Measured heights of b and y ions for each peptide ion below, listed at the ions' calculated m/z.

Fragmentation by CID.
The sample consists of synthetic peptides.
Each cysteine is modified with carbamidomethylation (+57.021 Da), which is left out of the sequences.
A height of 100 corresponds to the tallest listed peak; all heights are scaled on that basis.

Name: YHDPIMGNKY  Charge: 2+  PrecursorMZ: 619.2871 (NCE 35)
182.081;4 y1
301.130;79 b2
310.176;13 y2
411.713;1 y7²⁺
416.156;69 b3
424.219;3 y3
464.703;4 b8²⁺
481.241;13 y4
513.209;3 b4
528.750;83 b9²⁺
537.755;42 y9²⁺
612.281;13 y5
626.293;11 b5
725.365;1 y6
757.334;28 b6
814.355;6 b7
822.418;100 y7
928.398;17 b8
937.445;70 y8
1056.493;8 b9

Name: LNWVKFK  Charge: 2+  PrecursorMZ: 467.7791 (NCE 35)
147.113;6 y1
228.134;36 b2
261.176;2 y4²⁺
294.181;18 y2
354.216;8 y5²⁺
411.237;43 y6²⁺
414.214;21 b3
422.276;16 y3
513.282;7 b4
521.345;40 y4
641.377;2 b5
707.424;100 y5
788.445;8 b6
821.467;14 y6

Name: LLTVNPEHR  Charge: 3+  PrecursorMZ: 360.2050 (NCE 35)
156.593;1 y2²⁺
175.119;2 y1
227.175;21 b2
269.640;8 y4²⁺
312.178;5 y2
326.662;8 y5²⁺
328.223;2 b3
376.196;4 y6²⁺
427.292;100 b4
483.262;12 y8²⁺
538.273;3 y4
652.316;3 y5

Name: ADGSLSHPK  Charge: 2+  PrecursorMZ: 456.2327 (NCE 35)
147.113;4 y1
187.071;16 b2
234.632;2 y4²⁺
244.093;52 b3
291.174;2 y5²⁺
331.125;6 b4
334.690;2 y6²⁺
363.201;100 y7²⁺
381.224;11 y3
420.714;30 y8²⁺
444.209;15 b5
468.257;37 y4
531.241;3 b6
581.341;31 y5
668.300;47 b7
725.394;33 y7
765.353;3 b8
840.421;2 y8

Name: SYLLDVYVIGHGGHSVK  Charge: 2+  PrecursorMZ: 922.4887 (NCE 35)
333.213;3 y3
364.187;8 b3
446.243;2 y9²⁺
470.272;4 y4
477.271;5 b4
527.294;5 y5
577.309;3 y11²⁺
584.315;18 y6
592.298;10 b5
626.844;9 y12²⁺
659.346;2 b12²⁺
684.357;6 y13²⁺
691.366;14 b6
721.374;28 y7
740.899;13 y14²⁺
756.386;5 b14²⁺
778.395;100 y8
797.441;12 y15²⁺
799.902;20 b15²⁺
849.436;17 b16²⁺
854.429;18 b7
878.973;5 y16²⁺
891.480;77 y9
953.498;22 b8
990.548;49 y10
1066.582;10 b9
1123.603;6 b10
1153.611;85 y11
1252.680;27 y12
1260.662;24 b11
1317.684;10 b12
1367.707;29 y13
1374.705;11 b13
1480.791;7 y14
1511.764;17 b14
1593.875;2 y15
1598.796;2 b15
1697.865;2 b16

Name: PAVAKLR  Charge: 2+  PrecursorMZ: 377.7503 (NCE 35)
169.097;60 b2
175.119;15 y1
244.171;2 y4²⁺
268.166;25 b3
288.203;12 y2
293.705;24 y5²⁺
329.224;42 y6²⁺
339.203;11 b4
416.298;26 y3
467.298;4 b5
487.335;78 y4
580.382;4 b6
586.404;100 y5
657.441;28 y6

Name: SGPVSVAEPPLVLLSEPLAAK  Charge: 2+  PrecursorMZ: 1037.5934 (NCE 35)
341.182;2 b4
499.324;6 y5
527.282;2 b6
598.320;2 b7
628.366;1 y6
674.416;2 y13²⁺
715.398;4 y7
727.362;18 b8
828.483;3 y8
941.567;4 y9
965.567;2 y19²⁺
1133.620;3 b12
1246.704;1 b13
1250.772;2 y12
1347.825;100 y13
1359.788;2 b14
1476.867;14 y14
1547.904;18 y15
1575.863;3 b16
1646.973;2 y16
1734.005;2 y17

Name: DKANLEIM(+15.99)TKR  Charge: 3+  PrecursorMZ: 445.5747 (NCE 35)
175.119;2 y1
215.108;1 b4²⁺
244.129;5 b2
276.152;3 y4²⁺
303.214;2 y2
315.166;3 b3
332.694;41 y5²⁺
336.172;1 b6²⁺
392.714;2 b7²⁺
397.215;5 y6²⁺
404.262;10 y3
429.209;21 b4
453.758;5 y7²⁺
510.779;14 y8²⁺
516.755;2 b9²⁺
542.293;5 b5
546.298;100 y9²⁺
551.297;11 y4
610.345;2 y10²⁺
664.381;6 y5
671.336;12 b6
784.420;2 b7
793.424;2 y6

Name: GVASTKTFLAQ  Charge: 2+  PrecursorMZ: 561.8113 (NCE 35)
218.114;24 y2
228.134;8 b3
315.166;5 b4
331.198;10 y3
416.214;6 b5
478.266;11 y4
483.766;36 y9²⁺
488.777;7 b10²⁺
544.309;100 b6
579.314;9 y5
645.357;11 b7
707.409;24 y6
792.425;19 b8
808.456;21 y7
895.488;28 y8
905.509;63 b9
966.525;28 y9
976.546;90 b10

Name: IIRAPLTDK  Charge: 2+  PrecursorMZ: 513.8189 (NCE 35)
147.113;7 y1
227.175;6 b2
227.660;1 b4²⁺
262.140;28 y2
276.187;4 b5²⁺
322.684;1 y6²⁺
332.729;1 b6²⁺
363.187;25 y3
383.277;21 b3
400.735;4 y7²⁺
440.766;5 b8²⁺
454.314;17 b4
457.277;16 y8²⁺
476.271;4 y4
551.366;5 b5
573.324;14 y5
644.361;16 y6
664.450;51 b6
765.498;51 b7
800.462;14 y7
880.525;100 b8
913.547;3 y8

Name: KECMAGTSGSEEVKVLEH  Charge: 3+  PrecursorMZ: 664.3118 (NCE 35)
249.140;10 y4²⁺
258.145;4 b2
275.112;1 b4²⁺
285.119;5 y2
313.187;4 y5²⁺
339.141;2 b6²⁺
362.721;14 y6²⁺
389.665;2 b7²⁺
398.203;12 y3
418.175;13 b3
427.243;3 y7²⁺
491.764;6 y8²⁺
497.272;29 y4
505.208;4 b10²⁺
535.280;7 y9²⁺
549.216;11 b4
563.791;10 y10²⁺
569.729;12 b11²⁺
607.307;22 y11²⁺
620.253;22 b5
625.367;44 y5
634.250;16 b12²⁺
657.830;5 y12²⁺
677.275;11 b6
683.784;3 b13²⁺
686.341;22 y13²⁺
721.860;30 y14²⁺
724.435;27 y6
747.832;3 b14²⁺
778.322;13 b7
787.380;19 y15²⁺
797.366;25 b15²⁺
853.478;34 y7
865.354;12 b8
867.395;64 y16²⁺
918.429;100 b17²⁺
922.376;28 b9
931.917;45 y17²⁺
982.520;8 y8
1009.408;8 b10
1069.552;10 y9
1126.574;6 y10
1138.450;12 b11
1213.606;6 y11
1267.493;13 b12
1366.561;19 b13
1371.675;1 y13
1442.712;2 y14

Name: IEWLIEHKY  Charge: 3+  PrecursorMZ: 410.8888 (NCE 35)
243.134;13 b2
310.176;1 y2
345.184;2 y5²⁺
401.727;3 y6²⁺
447.235;2 y3
494.766;100 y7²⁺
542.297;3 b4
559.287;24 y8²⁺
576.278;3 y4
689.362;3 y5